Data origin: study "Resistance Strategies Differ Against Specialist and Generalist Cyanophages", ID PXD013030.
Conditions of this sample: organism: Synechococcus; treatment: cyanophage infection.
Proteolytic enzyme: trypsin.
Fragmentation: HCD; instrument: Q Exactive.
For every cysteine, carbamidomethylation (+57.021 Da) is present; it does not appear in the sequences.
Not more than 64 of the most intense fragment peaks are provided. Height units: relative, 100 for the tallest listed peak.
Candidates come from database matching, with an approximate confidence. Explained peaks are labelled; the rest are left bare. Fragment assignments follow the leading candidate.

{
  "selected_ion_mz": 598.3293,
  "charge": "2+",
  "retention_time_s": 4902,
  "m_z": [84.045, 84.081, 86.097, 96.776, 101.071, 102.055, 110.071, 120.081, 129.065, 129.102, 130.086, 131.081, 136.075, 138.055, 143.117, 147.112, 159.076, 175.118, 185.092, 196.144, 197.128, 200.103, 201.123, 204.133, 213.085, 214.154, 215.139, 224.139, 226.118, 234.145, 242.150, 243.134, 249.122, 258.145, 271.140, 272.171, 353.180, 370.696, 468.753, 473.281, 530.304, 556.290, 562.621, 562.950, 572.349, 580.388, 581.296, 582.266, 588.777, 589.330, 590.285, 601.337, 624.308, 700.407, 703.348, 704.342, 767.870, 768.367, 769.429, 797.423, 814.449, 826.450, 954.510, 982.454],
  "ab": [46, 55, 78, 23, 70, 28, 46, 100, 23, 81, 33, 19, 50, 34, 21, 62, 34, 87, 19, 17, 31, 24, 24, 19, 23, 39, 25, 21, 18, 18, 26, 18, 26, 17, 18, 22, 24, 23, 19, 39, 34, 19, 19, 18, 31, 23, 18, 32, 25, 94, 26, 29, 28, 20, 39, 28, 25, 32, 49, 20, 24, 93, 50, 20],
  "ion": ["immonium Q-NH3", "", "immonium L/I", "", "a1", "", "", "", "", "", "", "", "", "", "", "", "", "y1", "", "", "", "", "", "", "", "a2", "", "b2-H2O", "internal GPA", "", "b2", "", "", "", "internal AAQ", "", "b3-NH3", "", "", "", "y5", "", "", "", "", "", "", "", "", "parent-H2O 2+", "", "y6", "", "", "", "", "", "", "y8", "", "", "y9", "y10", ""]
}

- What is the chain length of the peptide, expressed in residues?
  Residues: 12.

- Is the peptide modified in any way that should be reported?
  No modification to report.

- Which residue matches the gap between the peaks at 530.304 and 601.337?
  A difference of 71.033 is observed; it matches alanine (A), residue mass 71.037.

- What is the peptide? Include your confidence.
  1. QLQGPAAAQGVR	0.99

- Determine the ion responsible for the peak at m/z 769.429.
  m/z 769.429 is assigned as y8, that is, the last 8 residues (PAAAQGVR), charge 1+.